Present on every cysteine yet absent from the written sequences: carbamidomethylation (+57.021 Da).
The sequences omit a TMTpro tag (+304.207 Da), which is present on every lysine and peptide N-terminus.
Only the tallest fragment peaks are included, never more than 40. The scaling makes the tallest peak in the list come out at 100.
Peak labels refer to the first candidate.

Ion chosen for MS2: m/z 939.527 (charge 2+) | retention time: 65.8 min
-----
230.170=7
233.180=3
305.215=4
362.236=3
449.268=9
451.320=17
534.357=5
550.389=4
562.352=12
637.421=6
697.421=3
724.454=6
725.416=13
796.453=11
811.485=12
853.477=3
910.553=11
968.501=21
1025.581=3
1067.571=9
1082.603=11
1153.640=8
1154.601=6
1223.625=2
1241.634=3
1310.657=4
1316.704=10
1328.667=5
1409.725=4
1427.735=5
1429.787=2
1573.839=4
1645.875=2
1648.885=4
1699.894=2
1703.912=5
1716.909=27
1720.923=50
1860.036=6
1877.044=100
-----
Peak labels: tag ion = 305.215; b1 = 362.236; b2 = 449.268; y1 = 451.320; a3 = 534.357; y2 = 550.389; b3 = 562.352; y3 = 637.421; a4 = 697.421; y4 = 724.454; b4 = 725.416; b5 = 796.453; y5 = 811.485; b6 = 853.477; y6 = 910.553; b7 = 968.501; y7 = 1025.581; b8 = 1067.571; y8 = 1082.603; y9 = 1153.640; b9 = 1154.601; b10-H2O = 1223.625; b10 = 1241.634; b11-H2O = 1310.657; y10 = 1316.704; b11 = 1328.667; b12-H2O = 1409.725; b12 = 1427.735; y11 = 1429.787
Top hit: GSIYAGDVSSSVK, probability 0.99
PTMs: only the fixed ones
Formula: C70[13C]14H138N16[15N]4O27
Backbone bonds with an ion: 12 of 12
Source protein: Adhesion G protein-coupled receptor L1 (Adgrl1, O88917)
Residues: 563-575
Species: Rattus norvegicus

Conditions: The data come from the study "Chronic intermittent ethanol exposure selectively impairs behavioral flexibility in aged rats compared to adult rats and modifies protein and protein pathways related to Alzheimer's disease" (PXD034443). Sample species: Rattus norvegicus. Sample details: material: hippocampus; time: young adult (8 weeks old at start); tmt mix: ethanol gavage and water gavage rats; fraction: 4. Proteolytic enzyme: trypsin. The instrument used was Q Exactive HF.